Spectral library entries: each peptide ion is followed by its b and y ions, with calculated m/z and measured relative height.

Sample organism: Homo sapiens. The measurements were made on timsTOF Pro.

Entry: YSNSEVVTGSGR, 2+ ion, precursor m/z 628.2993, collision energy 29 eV
<peaks>
477.242;100 [y5]
675.378;41 [y7]
1005.496;38 [y10]
576.310;33 [y6]
804.421;29 [y8]
891.453;28 [y9]
581.220;27 [b5]
452.178;24 [b4]
937.426;23 [b9]
365.146;21 [b3]
680.289;20 [b6]
880.405;19 [b8]
232.140;17 [y2]
376.194;17 [y4]
779.357;13 [b7]
1092.528;11 [y11]
251.103;4 [b2]
</peaks>

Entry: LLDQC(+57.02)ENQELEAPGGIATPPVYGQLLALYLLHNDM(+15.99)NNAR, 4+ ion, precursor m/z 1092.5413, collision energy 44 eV
<peaks>
1265.150;100 [y22^2+]
837.425;81 [y14^2+]
736.304;78 [y6]
1214.626;74 [y21^2+]
1068.039;70 [y18^2+]
1443.642;62 [b12]
1166.099;56 [y20^2+]
1130.478;55 [b9]
1213.574;51 [y10]
1243.562;49 [b10]
474.242;43 [y4]
1001.436;41 [b8]
873.377;37 [b7]
1300.668;37 [y23^2+]
759.334;31 [b6]
</peaks>

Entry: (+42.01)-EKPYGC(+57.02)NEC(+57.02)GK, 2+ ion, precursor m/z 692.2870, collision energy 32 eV
<peaks>
607.250;100 [y5]
493.208;51 [y4]
617.293;48 [b5]
777.324;44 [b6]
1237.461;32 [b10]
</peaks>

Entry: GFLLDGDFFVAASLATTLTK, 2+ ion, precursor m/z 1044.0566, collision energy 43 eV
<peaks>
431.265;100 [b4]
546.292;88 [b5]
905.530;74 [y9]
718.341;48 [b7]
462.292;34 [y4]
976.567;31 [y10]
</peaks>

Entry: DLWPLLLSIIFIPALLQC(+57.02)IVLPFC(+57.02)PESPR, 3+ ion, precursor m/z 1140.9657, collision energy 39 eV
<peaks>
272.172;100 [y2]
738.419;86 [b6]
851.503;83 [b7]
551.771;75 [y9^2+]
989.451;63 [y8]
415.198;56 [b3]
625.334;54 [b5]
1129.097;49 [y19^2+]
999.021;40 [y17^2+]
1314.688;37 [y11]
745.330;34 [y6]
585.299;32 [y5]
938.535;31 [b8]
1055.563;31 [y18^2+]
1342.239;23 [y23^2+]
</peaks>

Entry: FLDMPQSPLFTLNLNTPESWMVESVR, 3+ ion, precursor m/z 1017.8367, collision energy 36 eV
<peaks>
720.371;100 [y6]
507.227;81 [b4]
490.262;80 [y4]
604.280;67 [b5]
819.371;64 [b7]
376.187;59 [b3]
589.330;59 [y5]
1219.578;59 [y10]
610.292;55 [y10^2+]
938.467;51 [y16^2+]
361.219;36 [y3]
274.187;34 [y2]
1029.507;33 [b9]
916.423;32 [b8]
732.339;30 [b6]
1176.576;19 [b10]
717.838;14 [y12^2+]
</peaks>

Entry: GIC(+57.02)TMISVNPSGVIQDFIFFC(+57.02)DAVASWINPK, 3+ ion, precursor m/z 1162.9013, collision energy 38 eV
<peaks>
676.316;100 [b6]
815.441;58 [y7]
244.166;52 [y2]
1578.780;47 [y28^2+]
563.232;46 [b5]
1260.604;41 [y11]
744.404;40 [y6]
1313.144;39 [y23^2+]
976.459;39 [b9]
657.372;37 [y5]
763.348;36 [b7]
777.874;36 [y13^2+]
471.293;35 [y4]
862.416;33 [b8]
1256.122;29 [y22^2+]
914.509;16 [y8]
408.224;15 [y7^2+]
</peaks>

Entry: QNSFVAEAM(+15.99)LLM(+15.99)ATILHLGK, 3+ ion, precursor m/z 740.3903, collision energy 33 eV
<peaks>
576.278;100 [b5]
477.209;79 [b4]
871.981;70 [y16^2+]
781.493;64 [y7]
1046.052;52 [y19^2+]
822.447;48 [y15^2+]
1112.650;31 [y10]
</peaks>

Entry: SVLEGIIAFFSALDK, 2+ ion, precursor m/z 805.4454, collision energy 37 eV
<peaks>
827.430;100 [y7]
300.192;86 [b3]
599.340;69 [b6]
712.424;64 [b7]
680.361;47 [y6]
429.234;45 [b4]
1181.656;44 [y11]
375.224;43 [y3]
898.467;37 [y8]
486.256;36 [b5]
783.461;35 [b8]
533.293;30 [y5]
1124.635;28 [y10]
1011.551;25 [y9]
</peaks>

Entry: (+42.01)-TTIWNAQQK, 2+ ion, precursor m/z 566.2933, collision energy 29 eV
<peaks>
474.267;100 [y4]
544.277;51 [b4]
658.320;44 [b5]
857.415;37 [b7]
588.310;36 [y5]
403.230;36 [y3]
887.473;36 [y7]
</peaks>

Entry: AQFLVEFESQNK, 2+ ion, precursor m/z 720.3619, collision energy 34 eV
<peaks>
460.255;100 [b4]
347.171;81 [b3]
476.246;77 [y4]
559.324;73 [b5]
605.289;67 [y5]
389.214;56 [y3]
752.357;52 [y6]
688.366;48 [b6]
881.400;39 [y7]
980.468;34 [y8]
</peaks>

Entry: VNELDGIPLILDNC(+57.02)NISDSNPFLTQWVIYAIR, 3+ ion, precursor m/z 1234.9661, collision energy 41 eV
<peaks>
571.272;100 [b5]
524.801;91 [y8^2+]
920.535;90 [y7]
753.927;89 [y12^2+]
359.240;87 [y3]
635.388;87 [y5]
951.515;84 [b9]
1149.641;83 [y9]
838.430;79 [b8]
741.378;75 [b7]
456.245;72 [b4]
343.161;62 [b3]
522.303;60 [y4]
1064.599;45 [b10]
1320.150;44 [y22^2+]
734.456;39 [y6]
1481.760;39 [y25^2+]
1506.847;20 [y12]
1177.683;8 [b11]
</peaks>